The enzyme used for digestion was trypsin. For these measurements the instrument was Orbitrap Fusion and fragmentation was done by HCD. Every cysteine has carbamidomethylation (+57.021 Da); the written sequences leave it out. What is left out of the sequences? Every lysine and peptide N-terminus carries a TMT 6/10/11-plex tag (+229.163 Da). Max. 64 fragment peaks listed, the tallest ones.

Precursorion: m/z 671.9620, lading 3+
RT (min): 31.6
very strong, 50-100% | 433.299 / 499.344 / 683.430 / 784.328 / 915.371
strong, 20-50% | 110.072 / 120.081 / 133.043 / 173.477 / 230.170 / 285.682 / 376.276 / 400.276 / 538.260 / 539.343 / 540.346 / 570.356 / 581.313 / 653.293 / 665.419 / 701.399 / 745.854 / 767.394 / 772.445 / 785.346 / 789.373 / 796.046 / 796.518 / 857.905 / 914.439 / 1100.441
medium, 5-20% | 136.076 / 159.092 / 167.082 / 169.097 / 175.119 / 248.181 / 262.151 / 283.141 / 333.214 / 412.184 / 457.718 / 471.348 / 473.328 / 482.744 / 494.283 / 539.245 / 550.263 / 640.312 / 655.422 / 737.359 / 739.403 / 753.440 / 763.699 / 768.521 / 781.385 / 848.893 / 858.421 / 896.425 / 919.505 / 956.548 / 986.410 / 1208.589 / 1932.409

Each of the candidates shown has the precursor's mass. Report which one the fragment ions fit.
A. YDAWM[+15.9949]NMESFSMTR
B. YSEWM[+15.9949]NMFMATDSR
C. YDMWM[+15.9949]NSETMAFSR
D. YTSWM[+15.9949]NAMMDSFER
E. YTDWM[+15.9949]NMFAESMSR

YTSWM[+15.9949]NAMMDSFER, listed as D. b and y ions matched: 1 for A, 2 for B, 2 for C, 11 for D and 3 for E.

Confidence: very high
Explained peaks:
175.119 y(1)
538.260 y(4)
653.293 y(5)
784.328 y(6)
915.371 y(7)
986.410 y(8)
1100.441 y(9)
494.283 b(2)
581.313 b(3)
767.394 b(4)
914.439 b(5)
896.425 b(5)-H2O
739.403 a(4)
120.081 Imm-F
136.076 Imm-Y
159.092 Imm-W
230.170 whole tag